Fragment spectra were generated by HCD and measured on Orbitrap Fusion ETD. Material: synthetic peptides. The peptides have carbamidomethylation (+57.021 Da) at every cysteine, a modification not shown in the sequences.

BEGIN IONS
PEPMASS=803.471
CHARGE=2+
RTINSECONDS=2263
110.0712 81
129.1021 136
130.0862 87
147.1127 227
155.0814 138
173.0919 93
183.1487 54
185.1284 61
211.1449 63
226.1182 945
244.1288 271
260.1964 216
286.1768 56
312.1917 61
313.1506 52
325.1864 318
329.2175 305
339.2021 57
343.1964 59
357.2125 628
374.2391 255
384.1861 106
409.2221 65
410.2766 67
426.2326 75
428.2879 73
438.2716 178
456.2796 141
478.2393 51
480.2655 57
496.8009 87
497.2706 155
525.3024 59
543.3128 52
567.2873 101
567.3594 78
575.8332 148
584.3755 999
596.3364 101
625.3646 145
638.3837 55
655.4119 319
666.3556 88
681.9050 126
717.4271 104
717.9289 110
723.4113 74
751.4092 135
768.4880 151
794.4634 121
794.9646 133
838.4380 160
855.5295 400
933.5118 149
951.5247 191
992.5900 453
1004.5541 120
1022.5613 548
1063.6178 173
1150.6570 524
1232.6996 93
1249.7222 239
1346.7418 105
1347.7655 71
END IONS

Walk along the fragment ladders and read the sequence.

The precursor's neutral mass is 1604.927 Da, given m/z 803.471 and charge 2+.

Here is the y series, read from the C-terminus and starting from water plus a proton (19.018):
y1 147.1127: +128.0949 = K
y2 260.1964: +113.0837 = L/I
y3 374.2391: +114.0427 = N
y5 584.3755: +210.1364 = tentatively L/I + P, order unknown
y6 655.4119: +71.0364 = A
y8 855.5295: +200.1176 = tentatively L/I + S, or T + V, order unknown
y9 992.5900: +137.0605 = H
y10 1063.6178: +71.0278 = A
y11 1150.6570: +87.0392 = S
y12 1249.7222: +99.0652 = V
Difference between MH+ and the last y ion: 356.21 = an unread stretch

In the b series, reading runs from the N-terminus and begins at a proton (1.007):
b2 173.0919: +172.0846 = tentatively A + T, order unknown
b3 244.1288: +71.0369 = A
b4 357.2125: +113.0837 = L/I
b5 456.2796: +99.0671 = V
b6 543.3128: +87.0332 = S
b8 751.4092: +208.0964 = tentatively A + H, order unknown
b9 838.4380: +87.0288 = S
b10 951.5247: +113.0867 = L/I
b11 1022.5613: +71.0366 = A
b13 1232.6996: +210.1383 = tentatively L/I + P, order unknown
b14 1346.7418: +114.0422 = N
Gap from the last b ion to MH+ - H2O: 241.18 = tentatively K + L/I, order unknown

Putting the steps together: [172.0846 Da]ALVSAHSLA[210.1383 Da]NLK. This is not a full sequence. I and L are not distinguished.

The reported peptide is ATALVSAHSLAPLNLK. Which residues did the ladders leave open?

172.0846 = AT (calculated 172.085)
210.1383 = PL (calculated 210.137)
Calculated mass 1604.925 Da; observed 1604.927 Da.

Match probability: 99%
Peak annotations:
m/z 147.1127: y1
m/z 260.1964: y2
m/z 374.2391: y3
m/z 584.3755: y5
m/z 655.4119: y6
m/z 855.5295: y8
m/z 992.5900: y9
m/z 496.8009: y9²⁺
m/z 1063.6178: y10
m/z 1150.6570: y11
m/z 575.8332: y11²⁺
m/z 1249.7222: y12
m/z 625.3646: y12²⁺
m/z 681.9050: y13²⁺
m/z 717.4271: y14²⁺
m/z 173.0919: b2
m/z 244.1288: b3
m/z 357.2125: b4
m/z 456.2796: b5
m/z 543.3128: b6
m/z 751.4092: b8
m/z 838.4380: b9
m/z 951.5247: b10
m/z 1022.5613: b11
m/z 1232.6996: b13
m/z 1346.7418: b14
m/z 129.1021: y1-H2O
m/z 130.0862: y1-NH3
m/z 638.3837: y6-NH3
m/z 155.0814: b2-H2O
m/z 226.1182: b3-H2O
m/z 339.2021: b4-H2O
m/z 438.2716: b5-H2O
m/z 525.3024: b6-H2O
m/z 596.3364: b7-H2O
m/z 933.5118: b10-H2O
m/z 1004.5541: b11-H2O
m/z 329.2175: a4
m/z 428.2879: a5
m/z 723.4113: a8
m/z 794.4634: precursor-H2O²⁺
m/z 183.1487: int(PL-CO)
m/z 185.1284: int(AL)
m/z 211.1449: int(PL)
m/z 286.1768: int(TAL)
m/z 325.1864: int(PLN)
m/z 409.2221: int(AHSL)
m/z 110.0712: Imm-H
m/z 717.9289: y14²⁺ 13C
m/z 794.9646: precursor-H2O²⁺ 13C
m/z 1347.7655: b14 13C